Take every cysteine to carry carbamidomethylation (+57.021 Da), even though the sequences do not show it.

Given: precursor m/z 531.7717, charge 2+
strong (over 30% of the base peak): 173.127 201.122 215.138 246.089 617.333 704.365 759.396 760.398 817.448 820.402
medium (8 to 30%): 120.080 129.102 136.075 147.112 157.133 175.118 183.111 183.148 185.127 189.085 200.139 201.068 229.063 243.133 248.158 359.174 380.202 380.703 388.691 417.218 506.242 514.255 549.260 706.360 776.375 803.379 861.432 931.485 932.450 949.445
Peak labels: y1+ +R at 175.118, y3+ +QN at 417.218, y5+ +SI at 617.333, y6+ +S at 704.365, y7+ +L at 817.448, y8+ +N at 931.485, b2+ +MN at 246.089, b3+ +L at 359.174, b2-NH3+ at 229.063
Best match: MNLSSIQNR (0.99)
Elemental formula: C42H75N15O15S; Calculated mass: 1061.5288 Da; Source protein: ADP-ribosylation factor-like protein 8B (arl-8, G5EDC6); Residues: 147-155

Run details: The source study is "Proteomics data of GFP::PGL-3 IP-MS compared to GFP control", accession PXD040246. Taxonomy: Caenorhabditis elegans. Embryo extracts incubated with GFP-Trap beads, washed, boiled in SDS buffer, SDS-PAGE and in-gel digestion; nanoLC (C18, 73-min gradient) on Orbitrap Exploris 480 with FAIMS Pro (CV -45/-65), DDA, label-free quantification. Sample details: material: embryos; treatment: heat stress (26 °C); extract: GFP-Trap immunoprecipitation. Cleavage enzyme: trypsin. Mass spectrometer Orbitrap Exploris 480, fragmentation HCD.